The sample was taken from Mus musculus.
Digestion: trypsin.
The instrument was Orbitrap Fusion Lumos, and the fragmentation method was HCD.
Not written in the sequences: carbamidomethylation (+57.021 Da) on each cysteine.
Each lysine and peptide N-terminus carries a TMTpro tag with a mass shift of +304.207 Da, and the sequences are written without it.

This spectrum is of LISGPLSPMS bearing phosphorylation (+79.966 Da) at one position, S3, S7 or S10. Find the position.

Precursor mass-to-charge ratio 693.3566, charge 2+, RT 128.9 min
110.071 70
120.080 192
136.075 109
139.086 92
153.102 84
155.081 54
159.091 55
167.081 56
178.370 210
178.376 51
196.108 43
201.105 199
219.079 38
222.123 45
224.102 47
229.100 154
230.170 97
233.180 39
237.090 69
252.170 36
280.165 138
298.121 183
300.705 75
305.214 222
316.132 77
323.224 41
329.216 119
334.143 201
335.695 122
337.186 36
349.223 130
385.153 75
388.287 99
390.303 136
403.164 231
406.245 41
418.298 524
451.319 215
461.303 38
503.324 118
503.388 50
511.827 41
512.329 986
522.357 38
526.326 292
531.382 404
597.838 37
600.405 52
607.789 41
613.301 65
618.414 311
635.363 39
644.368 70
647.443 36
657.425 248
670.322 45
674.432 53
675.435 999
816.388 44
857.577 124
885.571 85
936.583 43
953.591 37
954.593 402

It sits on S7: LISGPLS(ph)PMS. S7, not S10, is consistent with y2+ at 237.090 and y3+ at 334.143. Modification at S7 explains b3+ at 618.414, b4+ at 675.435 and b6+ at 885.571; modification at S3 does not.

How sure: almost certain, 99%
Annotated peaks: 675.435 [b4+]; 418.298 [b1+]; 531.382 [b2+]; 954.593 [b7-H3PO4+]; 618.414 [b3+]; 657.425 [b4-H2O+]; 403.164 [y4-H3PO4+]; 305.214 [intact tag]; 334.143 [y3+]; 201.105 [internal PM-CO]; 229.100 [internal PM]; 390.303 [a1+]; 857.577 [a6+]; 885.571 [b6+]; 316.132 [y3-H2O+]; 644.368 [parent-H3PO4++]; 237.090 [y2+]; 613.301 [y6-H3PO4+]; 155.081 [internal GP]; 600.405 [b3-H2O+]; 503.388 [a2+]; 670.322 [y7-H3PO4+]; 219.079 [y2-H2O+]; 647.443 [a4+]